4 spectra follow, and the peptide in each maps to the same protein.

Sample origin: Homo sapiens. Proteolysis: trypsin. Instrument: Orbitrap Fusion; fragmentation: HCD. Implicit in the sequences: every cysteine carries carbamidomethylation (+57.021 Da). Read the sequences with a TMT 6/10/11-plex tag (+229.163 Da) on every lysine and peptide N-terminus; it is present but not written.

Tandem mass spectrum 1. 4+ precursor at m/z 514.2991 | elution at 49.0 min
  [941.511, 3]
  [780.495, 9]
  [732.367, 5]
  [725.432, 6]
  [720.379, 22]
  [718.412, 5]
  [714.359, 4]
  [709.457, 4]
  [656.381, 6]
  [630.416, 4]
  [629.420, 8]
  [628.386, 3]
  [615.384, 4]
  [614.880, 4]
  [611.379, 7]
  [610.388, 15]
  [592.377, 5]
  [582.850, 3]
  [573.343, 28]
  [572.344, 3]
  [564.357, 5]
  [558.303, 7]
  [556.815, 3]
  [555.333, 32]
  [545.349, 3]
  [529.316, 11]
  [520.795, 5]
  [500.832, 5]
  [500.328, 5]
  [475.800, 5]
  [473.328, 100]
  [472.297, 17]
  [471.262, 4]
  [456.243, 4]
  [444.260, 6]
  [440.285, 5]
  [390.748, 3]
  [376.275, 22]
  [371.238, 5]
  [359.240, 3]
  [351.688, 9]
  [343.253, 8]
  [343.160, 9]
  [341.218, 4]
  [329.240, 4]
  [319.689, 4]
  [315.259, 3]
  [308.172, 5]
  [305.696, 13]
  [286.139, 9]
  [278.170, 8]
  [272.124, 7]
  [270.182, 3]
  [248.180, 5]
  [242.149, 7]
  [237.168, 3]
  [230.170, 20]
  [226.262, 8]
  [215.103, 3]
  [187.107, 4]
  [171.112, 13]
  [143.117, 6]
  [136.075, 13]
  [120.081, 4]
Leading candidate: IETM(ox)LGDVAVAVHPK (confidence 99%)
Fragment ions: int LG-CO = 143.117 | int LG = 171.112 | int DV-CO = 187.107 | int DV = 215.103 | tag ion = 230.170 | y(2)²⁺ = 237.168 | int AVA = 242.149 | int VAV = 270.182 | int GDV = 272.124 | int LGD = 286.139 | y(3)²⁺ = 305.696 | int AVH = 308.172 | a(1) = 315.259 | int VAVA = 341.218 | int GDVA = 343.160 | b(1) = 343.253 | y(1) = 376.275 | y(5)²⁺ = 390.748 | y(6)²⁺ = 440.285 | b(2) = 472.297 | y(2) = 473.328 | y(7)²⁺ = 475.800 | a(3) = 545.349 | b(3)-H2O = 555.333 | b(3) = 573.343 | y(9)²⁺ = 582.850 | y(3)-H2O = 592.377 | y(3) = 610.388 | b(4)-CH4SO = 656.381 | y(4) = 709.457 | b(4) = 720.379 | y(5) = 780.495 | b(7)-CH4SO = 941.511

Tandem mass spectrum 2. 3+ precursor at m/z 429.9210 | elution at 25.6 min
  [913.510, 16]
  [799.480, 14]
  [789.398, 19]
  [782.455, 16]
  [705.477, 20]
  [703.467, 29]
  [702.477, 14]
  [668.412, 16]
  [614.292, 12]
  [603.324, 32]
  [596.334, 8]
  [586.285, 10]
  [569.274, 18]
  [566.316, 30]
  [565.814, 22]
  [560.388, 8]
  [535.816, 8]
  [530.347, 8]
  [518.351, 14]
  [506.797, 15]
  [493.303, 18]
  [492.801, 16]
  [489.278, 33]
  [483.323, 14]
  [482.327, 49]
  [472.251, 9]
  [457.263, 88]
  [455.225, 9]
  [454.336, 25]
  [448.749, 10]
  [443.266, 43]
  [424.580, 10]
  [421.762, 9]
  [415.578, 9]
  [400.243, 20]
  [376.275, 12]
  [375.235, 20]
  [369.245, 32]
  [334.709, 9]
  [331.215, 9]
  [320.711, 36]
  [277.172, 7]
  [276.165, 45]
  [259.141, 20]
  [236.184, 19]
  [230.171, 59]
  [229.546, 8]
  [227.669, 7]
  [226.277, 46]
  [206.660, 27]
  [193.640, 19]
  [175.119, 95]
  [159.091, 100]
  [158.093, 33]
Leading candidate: RIWNNVTR (confidence 99%)
Fragment ions: y(1)-NH3 = 158.093 | immonium W = 159.091 | y(1) = 175.119 | b(1)²⁺ = 193.640 | tag ion = 230.171 | y(2)-NH3 = 259.141 | y(2) = 276.165 | b(3)-NH3²⁺ = 334.709 | y(3) = 375.235 | b(4)²⁺ = 400.243 | b(5)-NH3²⁺ = 448.749 | b(5)²⁺ = 457.263 | y(4)-NH3 = 472.251 | b(2)-NH3 = 482.327 | y(4) = 489.278 | b(6)²⁺ = 506.797 | y(5) = 603.324 | b(3)-NH3 = 668.412 | b(4)-NH3 = 782.455 | y(6) = 789.398 | b(4) = 799.480 | b(5) = 913.510

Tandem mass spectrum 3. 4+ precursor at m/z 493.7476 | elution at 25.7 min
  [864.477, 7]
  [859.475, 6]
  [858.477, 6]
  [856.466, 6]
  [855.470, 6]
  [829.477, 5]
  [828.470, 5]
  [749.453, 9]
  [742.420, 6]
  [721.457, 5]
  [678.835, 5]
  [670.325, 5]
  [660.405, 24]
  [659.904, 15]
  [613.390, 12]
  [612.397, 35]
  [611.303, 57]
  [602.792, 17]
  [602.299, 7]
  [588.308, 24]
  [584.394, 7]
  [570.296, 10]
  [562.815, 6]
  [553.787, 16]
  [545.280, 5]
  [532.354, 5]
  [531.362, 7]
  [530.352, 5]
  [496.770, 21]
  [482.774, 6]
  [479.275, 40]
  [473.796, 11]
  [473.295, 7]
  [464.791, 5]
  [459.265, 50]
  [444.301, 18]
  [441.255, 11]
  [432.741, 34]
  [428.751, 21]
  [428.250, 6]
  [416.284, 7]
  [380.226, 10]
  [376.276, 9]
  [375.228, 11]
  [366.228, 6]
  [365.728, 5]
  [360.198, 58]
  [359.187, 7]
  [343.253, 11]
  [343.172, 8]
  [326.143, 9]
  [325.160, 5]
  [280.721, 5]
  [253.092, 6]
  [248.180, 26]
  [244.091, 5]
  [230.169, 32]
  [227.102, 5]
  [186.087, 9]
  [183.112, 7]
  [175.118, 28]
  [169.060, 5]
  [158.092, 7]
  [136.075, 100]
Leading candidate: ITPAHDQNDYEVGQR (confidence 99%)
Fragment ions: immonium Y = 136.075 | y(1)-NH3 = 158.092 | y(1) = 175.118 | int GQ = 186.087 | tag ion = 230.169 | int DQ = 244.091 | int HD = 253.092 | y(3)-NH3 = 343.172 | b(1) = 343.253 | y(3) = 360.198 | b(5)²⁺ = 375.228 | b(6)²⁺ = 432.741 | y(4)-H2O = 441.255 | b(2) = 444.301 | y(4) = 459.265 | b(7)²⁺ = 496.770 | b(8)-NH3²⁺ = 545.280 | b(8)²⁺ = 553.787 | y(5)-H2O = 570.296 | y(5) = 588.308 | b(9)-H2O²⁺ = 602.299 | b(9)-NH3²⁺ = 602.792 | b(9)²⁺ = 611.303 | a(5) = 721.457 | b(5) = 749.453 | b(6) = 864.477

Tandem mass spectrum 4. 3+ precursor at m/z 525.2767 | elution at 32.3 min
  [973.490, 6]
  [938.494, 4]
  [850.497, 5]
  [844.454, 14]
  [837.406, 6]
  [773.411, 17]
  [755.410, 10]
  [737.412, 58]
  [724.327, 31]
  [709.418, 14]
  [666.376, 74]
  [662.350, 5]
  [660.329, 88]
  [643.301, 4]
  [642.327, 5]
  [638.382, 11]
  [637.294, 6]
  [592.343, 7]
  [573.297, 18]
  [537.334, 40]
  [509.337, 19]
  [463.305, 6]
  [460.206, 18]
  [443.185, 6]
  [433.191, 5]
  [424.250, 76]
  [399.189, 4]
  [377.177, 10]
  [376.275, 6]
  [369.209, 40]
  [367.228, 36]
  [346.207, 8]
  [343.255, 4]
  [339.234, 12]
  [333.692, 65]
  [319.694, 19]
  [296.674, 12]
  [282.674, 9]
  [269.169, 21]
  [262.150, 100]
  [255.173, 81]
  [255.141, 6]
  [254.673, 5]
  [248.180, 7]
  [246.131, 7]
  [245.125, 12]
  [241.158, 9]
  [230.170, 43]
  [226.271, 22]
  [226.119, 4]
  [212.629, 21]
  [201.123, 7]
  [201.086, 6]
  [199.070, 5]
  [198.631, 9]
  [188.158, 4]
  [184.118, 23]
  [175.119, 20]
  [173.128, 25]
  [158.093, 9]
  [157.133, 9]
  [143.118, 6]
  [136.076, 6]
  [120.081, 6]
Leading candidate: HGLEAISIM(ox)DSR (confidence 99%)
Fragment ions: y(1)-NH3 = 158.093 | int IS-CO = 173.128 | y(1) = 175.119 | b(1)²⁺ = 184.118 | int EA = 201.086 | int IS = 201.123 | b(2)²⁺ = 212.629 | tag ion = 230.170 | y(2)-NH3 = 245.125 | y(2) = 262.150 | b(3)²⁺ = 269.169 | b(4)²⁺ = 333.692 | a(1) = 339.234 | b(1) = 367.228 | b(5)²⁺ = 369.209 | y(3) = 377.177 | b(2) = 424.250 | a(3) = 509.337 | b(3) = 537.334 | y(5)-CH4SO = 573.297 | y(5) = 637.294 | a(4) = 638.382 | y(6)-CH4SO = 660.329 | b(4) = 666.376 | a(5) = 709.418 | y(6) = 724.327 | b(5) = 737.412 | y(7)-CH4SO = 773.411 | y(7) = 837.406 | y(8)-CH4SO = 844.454 | b(6) = 850.497 | y(9)-CH4SO = 973.490

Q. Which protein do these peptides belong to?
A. Valine--tRNA ligase (VARS1, P26640).

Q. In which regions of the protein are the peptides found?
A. RIWNNVTR (182-189), IETMLGDVAVAVHPK (538-552), ITPAHDQNDYEVGQR (592-606), HGLEAISIMDSR (607-618).

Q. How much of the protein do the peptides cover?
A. 50 of its 1264 residues (4%).